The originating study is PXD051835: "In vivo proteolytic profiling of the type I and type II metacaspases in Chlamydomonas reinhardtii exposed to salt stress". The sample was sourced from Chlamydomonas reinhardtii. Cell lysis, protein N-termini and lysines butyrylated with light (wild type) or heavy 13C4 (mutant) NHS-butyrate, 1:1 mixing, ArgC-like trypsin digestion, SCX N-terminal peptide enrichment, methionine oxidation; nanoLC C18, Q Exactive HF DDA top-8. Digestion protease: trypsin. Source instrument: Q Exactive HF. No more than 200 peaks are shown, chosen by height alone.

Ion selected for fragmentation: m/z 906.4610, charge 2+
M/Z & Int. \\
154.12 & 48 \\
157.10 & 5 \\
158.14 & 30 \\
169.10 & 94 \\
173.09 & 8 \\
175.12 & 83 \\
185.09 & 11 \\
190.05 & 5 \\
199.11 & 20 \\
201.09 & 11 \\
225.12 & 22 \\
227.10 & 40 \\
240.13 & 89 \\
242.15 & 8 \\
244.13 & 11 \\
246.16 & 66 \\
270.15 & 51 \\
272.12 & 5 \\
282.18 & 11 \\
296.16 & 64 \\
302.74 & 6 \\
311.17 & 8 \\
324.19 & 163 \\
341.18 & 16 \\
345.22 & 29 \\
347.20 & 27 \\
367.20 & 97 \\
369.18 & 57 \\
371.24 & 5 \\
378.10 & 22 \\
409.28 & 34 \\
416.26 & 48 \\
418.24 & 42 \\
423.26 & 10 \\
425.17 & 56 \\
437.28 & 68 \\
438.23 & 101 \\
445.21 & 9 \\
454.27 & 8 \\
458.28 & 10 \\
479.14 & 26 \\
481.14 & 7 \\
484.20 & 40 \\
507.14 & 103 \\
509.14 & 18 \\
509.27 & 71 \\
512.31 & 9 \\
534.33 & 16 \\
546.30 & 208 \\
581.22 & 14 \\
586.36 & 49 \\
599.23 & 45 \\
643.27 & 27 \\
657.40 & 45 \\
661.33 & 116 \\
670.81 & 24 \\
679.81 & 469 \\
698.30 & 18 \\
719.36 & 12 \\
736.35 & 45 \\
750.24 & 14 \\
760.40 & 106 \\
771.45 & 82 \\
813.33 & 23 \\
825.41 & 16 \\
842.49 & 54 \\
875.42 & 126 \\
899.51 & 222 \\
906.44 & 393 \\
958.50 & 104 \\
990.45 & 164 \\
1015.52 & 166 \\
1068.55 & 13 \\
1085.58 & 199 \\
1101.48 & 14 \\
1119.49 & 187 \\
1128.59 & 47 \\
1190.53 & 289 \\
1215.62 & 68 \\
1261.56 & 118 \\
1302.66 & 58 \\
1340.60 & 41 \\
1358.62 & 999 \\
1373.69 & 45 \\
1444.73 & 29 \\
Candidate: QVLLPAAEDDVDGAATAR
ID confidence: 0.99
Molecular formula: C76H126N22O29
Calculated mass: 1810.9061 Da
Error: +0.7 ppm
Cleavages seen: 14 of 17
From protein: tRNA ligase phosphodiesterase domain-containing protein (CHLRE_07g352800v5, A0A2K3DLH3)
Organism: Chlamydomonas reinhardtii
Peak identities:
169.10 PA internal
173.09 AT internal
175.12 y1
201.09 AE internal
240.13 PAA internal
244.13 AAT internal
246.16 y2
272.12 AAE internal
282.18 LPA internal
324.19 b3-NH3
347.20 y3
369.18 PAAE internal
418.24 y4
437.28 b4-NH3
484.20 PAAED internal
534.33 b5-NH3
546.30 y6
599.23 PAAEDD internal
661.33 y7
670.81 y14-H2O^2
679.81 y14^2
736.35 y15^2
760.40 y8
875.42 y9
990.45 y10
1101.48 y11-H2O
1119.49 y11
1190.53 y12
1261.56 y13
1340.60 y14-H2O
1358.62 y14